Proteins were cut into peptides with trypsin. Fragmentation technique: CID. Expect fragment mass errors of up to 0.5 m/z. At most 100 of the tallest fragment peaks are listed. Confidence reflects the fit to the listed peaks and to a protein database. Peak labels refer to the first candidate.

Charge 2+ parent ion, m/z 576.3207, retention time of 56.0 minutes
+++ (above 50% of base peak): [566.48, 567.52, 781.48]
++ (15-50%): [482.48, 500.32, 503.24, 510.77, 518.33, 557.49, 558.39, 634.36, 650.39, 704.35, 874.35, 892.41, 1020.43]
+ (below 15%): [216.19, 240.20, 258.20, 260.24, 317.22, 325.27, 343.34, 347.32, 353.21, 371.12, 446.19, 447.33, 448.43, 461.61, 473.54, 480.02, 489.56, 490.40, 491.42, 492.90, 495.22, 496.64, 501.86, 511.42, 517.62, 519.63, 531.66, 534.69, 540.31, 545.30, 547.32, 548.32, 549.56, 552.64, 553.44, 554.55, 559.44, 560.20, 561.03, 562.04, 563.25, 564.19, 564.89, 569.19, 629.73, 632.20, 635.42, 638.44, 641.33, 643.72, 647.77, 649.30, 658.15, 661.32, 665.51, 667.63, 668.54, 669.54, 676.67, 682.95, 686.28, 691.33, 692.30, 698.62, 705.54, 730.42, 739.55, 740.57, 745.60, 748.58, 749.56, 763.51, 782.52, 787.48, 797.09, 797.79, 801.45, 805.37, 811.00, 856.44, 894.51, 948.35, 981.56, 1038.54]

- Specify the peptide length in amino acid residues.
  The peptide has 11 residues.

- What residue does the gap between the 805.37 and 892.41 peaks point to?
  The residue mass of serine (S) is 87.03, which matches the gap of 87.04.

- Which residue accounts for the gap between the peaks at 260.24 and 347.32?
  Gap of 87.08 observed, consistent with residue mass 87.03 for serine (S).

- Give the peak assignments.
  * 260.24 = y2 +KL
* 347.32 = y3 +S
* 448.43 = y4 +T
* 634.36 = y6 +GE
* 781.48 = y7 +F
* 894.51 = y8 +L
* 981.56 = y9 +S
* 1038.54 = y10 +G
* 258.20 = b3 +LGS
* 371.12 = b4 +L
* 518.33 = b5 +F
* 704.35 = b7 +GE
* 805.37 = b8 +T
* 892.41 = b9 +S
* 1020.43 = b10 +K
* 763.51 = y7-H2O
* 482.48 = y9-H2O++
* 240.20 = b3-H2O
* 353.21 = b4-H2O
* 500.32 = b5-H2O
* 686.28 = b7-H2O
* 787.48 = b8-H2O
* 874.35 = b9-H2O
* 343.34 = a4
* 510.77 = b10++ or y10-H2O++
* 567.52 = prec-H2O++
* 635.42 = y6 M+1
* 705.54 = b7 M+1
* 782.52 = y7 M+1

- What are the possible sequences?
  LGSLFGETSKL
P(correct): 0.99

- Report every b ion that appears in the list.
  b3, b4, b5, b7, b8, b9 and b10.

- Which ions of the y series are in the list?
  y2, y3, y4, y6, y7, y8, y9 and y10.

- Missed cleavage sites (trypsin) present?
  The number of missed sites is 1: after K10.

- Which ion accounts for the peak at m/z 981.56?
  For m/z 981.56, the assignment is y9: the last 9 residues (SLFGETSKL), charge 1+.